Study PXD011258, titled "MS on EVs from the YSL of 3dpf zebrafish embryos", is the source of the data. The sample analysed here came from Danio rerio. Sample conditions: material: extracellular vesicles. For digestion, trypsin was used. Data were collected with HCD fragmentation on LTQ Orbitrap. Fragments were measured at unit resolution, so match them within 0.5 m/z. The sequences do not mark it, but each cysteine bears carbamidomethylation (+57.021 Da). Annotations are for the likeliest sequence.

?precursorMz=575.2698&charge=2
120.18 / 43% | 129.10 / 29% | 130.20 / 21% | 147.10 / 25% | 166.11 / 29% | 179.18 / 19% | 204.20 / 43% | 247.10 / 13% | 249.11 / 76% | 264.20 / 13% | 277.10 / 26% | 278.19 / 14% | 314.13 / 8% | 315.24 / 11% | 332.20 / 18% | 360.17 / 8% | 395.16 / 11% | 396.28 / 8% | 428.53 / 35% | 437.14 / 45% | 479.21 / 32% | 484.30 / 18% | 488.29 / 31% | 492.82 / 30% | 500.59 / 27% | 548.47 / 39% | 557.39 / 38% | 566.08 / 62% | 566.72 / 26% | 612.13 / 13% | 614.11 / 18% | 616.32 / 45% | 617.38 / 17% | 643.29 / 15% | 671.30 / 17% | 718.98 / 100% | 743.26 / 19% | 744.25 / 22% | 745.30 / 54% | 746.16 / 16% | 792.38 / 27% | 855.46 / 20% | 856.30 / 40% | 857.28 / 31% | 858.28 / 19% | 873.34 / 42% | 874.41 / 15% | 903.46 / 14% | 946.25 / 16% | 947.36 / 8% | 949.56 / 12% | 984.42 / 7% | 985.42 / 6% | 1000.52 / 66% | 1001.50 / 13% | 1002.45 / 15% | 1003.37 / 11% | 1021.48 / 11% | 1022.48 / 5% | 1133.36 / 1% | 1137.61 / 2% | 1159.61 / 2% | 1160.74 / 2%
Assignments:
129.10 y1-18
147.10 y1
204.20 y2
249.11 a2
277.10 b2
314.13 y3-18
315.24 y3-17
332.20 y3
437.14 y7^2+
479.21 y4
566.08 precursor-18^2+
616.32 y5
617.38 y5 13C
643.29 a5
671.30 b5
745.30 y6
746.16 y6 13C
855.46 y7-18
873.34 y7
874.41 y7 13C
946.25 b7
947.36 b7 13C
984.42 y8-18
1002.45 y8
Peptide: FEQEHFQGK
Conf.: 99%
Competing matches: none close
Modifications: none
Formula: C52H72N14O16
Cleavages seen: 8 of 8
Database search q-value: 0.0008
Termini: one end was not made by the enzyme